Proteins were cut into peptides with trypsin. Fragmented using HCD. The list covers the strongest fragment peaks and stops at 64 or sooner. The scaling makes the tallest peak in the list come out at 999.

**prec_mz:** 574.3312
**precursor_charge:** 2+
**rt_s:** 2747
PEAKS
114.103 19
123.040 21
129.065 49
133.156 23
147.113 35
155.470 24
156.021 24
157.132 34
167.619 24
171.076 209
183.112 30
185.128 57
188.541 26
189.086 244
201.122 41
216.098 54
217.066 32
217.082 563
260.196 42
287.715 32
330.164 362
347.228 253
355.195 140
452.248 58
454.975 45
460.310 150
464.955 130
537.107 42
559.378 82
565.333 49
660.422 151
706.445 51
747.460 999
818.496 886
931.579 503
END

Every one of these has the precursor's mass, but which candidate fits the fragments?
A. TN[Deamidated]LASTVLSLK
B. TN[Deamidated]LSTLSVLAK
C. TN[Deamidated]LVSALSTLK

Candidate A, TN[Deamidated]LASTVLSLK.

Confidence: 99%
Fragment annotation: y1 at 147.11, y2 at 260.20, y3 at 347.23, y4 at 460.31, y5 at 559.38, y6 at 660.42, y7 at 747.46, y8 at 818.50, y9 at 931.58, b2 at 217.08, b3 at 330.16, a2 at 189.09, prec-H2O 2+ at 565.33, internal LA-CO at 157.13, internal TV-H2O at 183.11, internal LA at 185.13, internal TV at 201.12